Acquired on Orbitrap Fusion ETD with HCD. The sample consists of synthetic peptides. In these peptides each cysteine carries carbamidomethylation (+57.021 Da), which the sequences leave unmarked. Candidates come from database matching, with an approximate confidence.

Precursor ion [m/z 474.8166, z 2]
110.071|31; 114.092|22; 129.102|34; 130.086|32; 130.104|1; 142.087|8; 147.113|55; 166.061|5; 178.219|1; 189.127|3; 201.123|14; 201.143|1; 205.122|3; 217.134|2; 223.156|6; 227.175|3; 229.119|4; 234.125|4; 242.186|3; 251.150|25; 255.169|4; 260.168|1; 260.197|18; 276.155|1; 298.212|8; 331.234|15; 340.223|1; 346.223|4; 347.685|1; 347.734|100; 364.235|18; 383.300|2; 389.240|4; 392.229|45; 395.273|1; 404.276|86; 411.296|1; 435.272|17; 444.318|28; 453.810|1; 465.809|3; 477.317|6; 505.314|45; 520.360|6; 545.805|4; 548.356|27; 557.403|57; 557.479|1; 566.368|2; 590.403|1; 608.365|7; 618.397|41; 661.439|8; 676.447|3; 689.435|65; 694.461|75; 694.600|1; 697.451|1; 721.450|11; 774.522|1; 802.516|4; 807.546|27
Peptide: (+42.01)-VIHLLALK
Chance of being right: 0.90
PTMs: acetylation on the N-terminus | Formula: C46H81N11O10 | Calculated monoisotopic mass: 947.6168 Da | Share of listed intensity explained: 88% | Cleavages seen: 7 of 7 | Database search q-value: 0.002
Identified fragments: H immonium (110.071) | a1 (114.092) | y1-H2O (129.102) | y1-NH3 (130.086) | y1-H2O M+1 (130.104) | b1 (142.087) | y1 (147.113) | int IH-CO (223.156) | a2 (227.175) | y2-H2O (242.186) | int IH (251.150) | b2 (255.169) | y2 (260.197) | int LLA (298.212) | y3 (331.234) | y6++ (347.734) | a3 (364.235) | b3 (392.229) | y7++ (404.276) | int LLAL (411.296) | int HLLA (435.272) | y4 (444.318) | p-H2O++ (465.809) | a4 (477.317) | b4 (505.314) | y5 (557.403) | a5 (590.403) | b5 (618.397) | a6 (661.439) | b6 (689.435) | y6 (694.461) | a7 (774.522) | b7 (802.516) | y7 (807.546)